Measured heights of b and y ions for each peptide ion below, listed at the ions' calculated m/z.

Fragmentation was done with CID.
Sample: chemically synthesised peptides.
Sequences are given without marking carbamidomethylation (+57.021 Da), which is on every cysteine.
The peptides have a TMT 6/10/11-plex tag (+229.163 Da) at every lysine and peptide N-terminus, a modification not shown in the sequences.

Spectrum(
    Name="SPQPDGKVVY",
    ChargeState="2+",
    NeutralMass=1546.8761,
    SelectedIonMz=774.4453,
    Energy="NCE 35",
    mz=[794.497, 754.393, 683.908, 634.374, 1231.688, 1006.577, 542.314, 317.202, 584.840, 616.348, 503.792, 909.524, 737.476, 639.366, 1134.636, 414.255, 811.415],
    intensity=[999, 949, 909, 699, 609, 599, 300, 290, 220, 160, 70, 40, 30, 20, 20, 10, 10],
    assignment=["y5", "b5", "b9++", "b8++", "y9", "y7", "b3", "b1", "b7++", "y9++", "y7++", "y6", "y4", "b4", "y8", "b2", "b6"]
)

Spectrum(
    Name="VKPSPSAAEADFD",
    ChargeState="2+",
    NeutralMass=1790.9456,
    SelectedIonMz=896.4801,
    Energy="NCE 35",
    mz=[756.427, 663.395, 829.961, 698.914, 598.874, 686.497, 563.355, 1106.464, 527.837, 870.581, 1125.703, 1196.740, 922.379, 1325.783, 1463.722, 329.239, 1054.666],
    intensity=[999, 310, 210, 170, 110, 110, 70, 50, 40, 40, 30, 30, 20, 20, 20, 10, 10],
    assignment=["b11++", "b9++", "b12++", "b10++", "b8++", "b2", "b7++", "y11", "b6++", "b4", "b7", "b8", "y9", "b9", "y12", "b1", "b6"]
)

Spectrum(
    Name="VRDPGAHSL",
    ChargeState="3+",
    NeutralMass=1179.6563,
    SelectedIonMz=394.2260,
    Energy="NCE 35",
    mz=[481.772, 300.687, 525.288, 581.304, 219.134, 413.243, 600.367, 132.102, 243.174, 356.193, 377.724, 329.239, 349.213, 825.478],
    intensity=[999, 949, 190, 160, 150, 100, 50, 30, 30, 20, 20, 10, 10, 10],
    assignment=["b7++", "b3++", "b8++", "y6", "y2", "b6++", "b3", "y1", "b2++", "y3", "b5++", "b1", "b4++", "b6"]
)

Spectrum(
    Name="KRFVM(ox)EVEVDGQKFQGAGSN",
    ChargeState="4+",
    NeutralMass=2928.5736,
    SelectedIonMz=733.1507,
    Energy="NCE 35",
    mz=[842.477, 885.163, 750.768, 799.790, 933.181, 861.484, 904.170, 854.479, 631.682, 680.300, 405.173, 569.988, 533.231, 747.431, 947.019, 498.623, 588.995, 669.336, 796.965, 832.926, 882.990, 277.114, 531.646, 611.823, 633.376],
    intensity=[999, 689, 440, 370, 250, 230, 210, 90, 80, 60, 50, 40, 30, 30, 30, 20, 20, 20, 20, 20, 20, 10, 10, 10, 10],
    assignment=["b15+++", "b17+++", "b13+++", "b14+++", "b19+++", "b16+++", "b18+++", "b10++", "b12+++", "y7", "y5", "b10+++", "y6", "b8++", "b12++", "b8+++", "b11+++", "y11++", "b9++", "y14++", "b11++", "y3", "b9+++", "y10++", "b6++"]
)

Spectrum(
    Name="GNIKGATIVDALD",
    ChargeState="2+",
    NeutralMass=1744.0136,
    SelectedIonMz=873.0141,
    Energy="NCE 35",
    mz=[714.435, 749.953, 806.495, 656.921, 607.387, 550.845, 500.321, 1213.767, 514.319, 817.430, 928.598, 999.635, 1100.683, 1231.710],
    intensity=[999, 619, 330, 180, 150, 110, 40, 20, 10, 10, 10, 10, 10, 10],
    assignment=["b10++", "b11++", "b12++", "b9++", "b8++", "b7++", "b6++", "b8", "b3", "y8", "b5", "b6", "b7", "y10"]
)

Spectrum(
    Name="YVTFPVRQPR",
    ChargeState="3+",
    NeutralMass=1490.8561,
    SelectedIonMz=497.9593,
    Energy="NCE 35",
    mz=[593.350, 740.418, 550.322, 546.824, 610.853, 376.730, 659.379, 393.234, 400.230, 272.172, 450.264, 175.119, 752.453, 936.539, 556.331],
    intensity=[999, 621, 377, 333, 222, 200, 178, 155, 155, 111, 111, 67, 67, 44, 22],
    assignment=["b3", "b4", "y9++", "b7++", "b8++", "y6++", "b9++", "b1", "y3", "y2", "y7++", "y1", "y6", "b6", "y4"]
)

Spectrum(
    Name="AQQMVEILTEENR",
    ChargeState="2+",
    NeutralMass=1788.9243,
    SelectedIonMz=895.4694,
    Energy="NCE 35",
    mz=[916.476, 1029.560, 874.463, 688.365, 787.433, 1142.644, 557.324, 1003.505, 1102.574, 1233.614, 761.379, 1501.777, 1489.732, 429.266, 648.295, 1361.673, 289.162, 418.204, 301.207, 1243.692, 1372.734, 1615.820, 547.247, 745.369, 551.791],
    intensity=[999, 739, 669, 639, 639, 559, 509, 470, 460, 450, 390, 330, 310, 290, 290, 290, 230, 200, 190, 180, 170, 160, 100, 20, 10],
    assignment=["b6", "b7", "y7", "b4", "b5", "b8", "b3", "y8", "y9", "y10", "y6", "b11", "y12", "b2", "y5", "y11", "y2", "y3", "b1", "b9", "b10", "b12", "y4", "y12++", "y9++"]
)

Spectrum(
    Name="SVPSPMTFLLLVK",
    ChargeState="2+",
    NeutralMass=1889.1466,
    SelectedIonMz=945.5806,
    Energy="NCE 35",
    mz=[1474.891, 416.271, 376.276, 317.202, 588.428, 475.344, 1290.806, 600.355, 701.512, 1415.817, 1302.733, 814.596, 1189.649, 1514.885, 1076.565, 1062.712, 929.496, 1377.838, 828.449, 961.665, 1573.959, 513.323, 737.949, 787.483, 645.906],
    intensity=[999, 500, 290, 220, 200, 170, 170, 150, 150, 150, 140, 120, 120, 120, 80, 70, 60, 60, 50, 50, 40, 20, 20, 20, 10],
    assignment=["y11", "b2", "y1", "b1", "y3", "y2", "y9", "b4", "y4", "b11", "b10", "y5", "b9", "b12", "b8", "y7", "b7", "y10", "b6", "y6", "y12", "b3", "y11++", "y12++", "y9++"]
)

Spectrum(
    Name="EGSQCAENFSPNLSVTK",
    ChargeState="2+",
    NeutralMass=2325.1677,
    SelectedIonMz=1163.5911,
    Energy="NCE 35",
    mz=[987.604, 1339.579, 1074.636, 1252.547, 991.435, 1105.478, 663.424, 1335.747, 477.323, 1221.704, 862.393, 791.356, 631.325, 1663.758, 576.392, 376.276, 776.508, 1464.790, 1535.827, 1550.674, 1695.857, 1849.859, 1750.790, 1950.906, 1967.969, 359.213, 503.266, 890.551, 416.234, 1823.916, 1910.948],
    intensity=[999, 599, 569, 470, 450, 420, 320, 320, 290, 210, 190, 180, 140, 140, 130, 120, 120, 120, 120, 100, 80, 80, 70, 70, 70, 60, 60, 60, 30, 10, 10],
    assignment=["y7", "b10", "y8", "b9", "b7", "b8", "y4", "y10", "y2", "y9", "b6", "b5", "b4", "b13", "y3", "y1", "y5", "y11", "y12", "b12", "y13", "b15", "b14", "b16", "y16", "b1", "b3", "y6", "b2", "y14", "y15"]
)

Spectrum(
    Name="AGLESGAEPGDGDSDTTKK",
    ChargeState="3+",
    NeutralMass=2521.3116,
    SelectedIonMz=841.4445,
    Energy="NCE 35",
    mz=[468.318, 655.372, 944.489, 789.922, 569.348, 1213.590, 961.989, 600.355, 1385.638, 815.446, 918.473, 1111.563, 1587.697, 376.276, 471.313, 744.409, 935.629, 687.387, 712.885, 1026.510, 1074.029, 1137.688, 1309.736, 358.229, 1578.838, 525.832, 733.534, 854.444, 1424.763, 301.207, 367.270, 417.794, 1083.052, 1098.563, 626.861, 741.396, 889.962, 1050.656, 1041.541, 1252.715, 1270.611, 1481.785],
    intensity=[999, 879, 839, 809, 699, 509, 290, 240, 220, 190, 130, 120, 120, 110, 110, 110, 110, 90, 90, 90, 90, 90, 70, 60, 60, 50, 50, 40, 40, 30, 30, 30, 30, 30, 20, 20, 20, 20, 10, 10, 10, 10],
    assignment=["y4++", "y8++", "b8", "y11++", "y6++", "b11", "y15++", "b4", "b13", "b7", "y14++", "y18++", "b15", "y1", "b3", "b6", "y4", "b5", "y9++", "y16++", "b18++", "y6", "y8", "b2", "y11", "y5++", "y2", "y12++", "y9", "b1", "y2++", "y3++", "y17++", "b10", "y7++", "y10++", "y13++", "y5", "b9", "y7", "b12", "y10"]
)

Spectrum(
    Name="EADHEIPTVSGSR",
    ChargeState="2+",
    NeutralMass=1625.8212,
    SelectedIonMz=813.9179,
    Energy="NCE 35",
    mz=[545.277, 1082.559, 703.373, 924.462, 682.336, 359.213, 945.500, 430.250, 406.204, 1268.623, 1197.586, 473.254, 1452.717, 683.346, 816.457, 462.735, 505.273, 606.321, 654.835, 726.862, 319.172, 541.783, 561.785, 1021.515],
    intensity=[999, 879, 430, 300, 190, 100, 100, 80, 70, 70, 60, 50, 50, 40, 40, 30, 20, 20, 20, 20, 10, 10, 10, 10],
    assignment=["b3", "y10", "y7", "b6", "b4", "b1", "y9", "b2", "y4", "y12", "y11", "y9++", "b12", "b11++", "y8", "b6++", "y5", "y6", "b10++", "b12++", "y3", "y10++", "b8++", "b7"]
)

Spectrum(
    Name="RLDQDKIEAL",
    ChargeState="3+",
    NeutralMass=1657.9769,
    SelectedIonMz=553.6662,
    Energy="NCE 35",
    mz=[307.695, 429.238, 1045.609, 802.524, 728.930, 664.409, 742.441, 764.448, 193.639, 607.867, 614.382, 371.724, 857.468, 203.139, 386.271, 445.266, 459.279, 523.308, 917.551],
    intensity=[999, 433, 178, 144, 111, 55, 55, 55, 44, 44, 44, 33, 33, 22, 11, 11, 11, 11, 11],
    assignment=["b3++", "b5++", "y7", "y5", "b8++", "b7++", "b4", "b9++", "b1++", "b6++", "b3", "b4++", "b5", "y2", "b1", "y4", "y6++", "y7++", "y6"]
)